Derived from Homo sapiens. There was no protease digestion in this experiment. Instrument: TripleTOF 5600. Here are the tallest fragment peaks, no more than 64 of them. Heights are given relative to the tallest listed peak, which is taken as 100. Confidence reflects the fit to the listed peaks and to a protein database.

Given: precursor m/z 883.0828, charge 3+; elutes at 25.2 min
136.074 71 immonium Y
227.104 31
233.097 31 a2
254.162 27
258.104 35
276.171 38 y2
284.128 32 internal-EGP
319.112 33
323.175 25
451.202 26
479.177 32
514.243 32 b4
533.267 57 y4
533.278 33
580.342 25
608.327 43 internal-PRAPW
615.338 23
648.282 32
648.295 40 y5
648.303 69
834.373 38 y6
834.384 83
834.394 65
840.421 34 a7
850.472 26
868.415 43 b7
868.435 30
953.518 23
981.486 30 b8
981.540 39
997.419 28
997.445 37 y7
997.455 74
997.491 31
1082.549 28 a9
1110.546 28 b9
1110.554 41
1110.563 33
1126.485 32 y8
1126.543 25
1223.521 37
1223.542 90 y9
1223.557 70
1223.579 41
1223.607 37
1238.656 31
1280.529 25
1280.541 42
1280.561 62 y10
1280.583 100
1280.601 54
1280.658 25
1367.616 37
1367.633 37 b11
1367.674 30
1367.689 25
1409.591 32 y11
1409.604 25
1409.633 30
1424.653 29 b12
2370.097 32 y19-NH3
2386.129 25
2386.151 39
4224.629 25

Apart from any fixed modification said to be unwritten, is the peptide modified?
No.

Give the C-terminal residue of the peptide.
R, that is, arginine.

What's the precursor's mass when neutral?
2646.227 Da. Working: subtract the proton mass 1.00728 from the m/z, then multiply by 3.

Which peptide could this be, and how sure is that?
1. MEPRAPWIEQEGPEYWDQETR: 99%

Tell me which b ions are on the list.
b4, b7, b8, b9, b11 and b12.

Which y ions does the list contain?
y2, y4, y5, y6, y7, y8, y9, y10 and y11.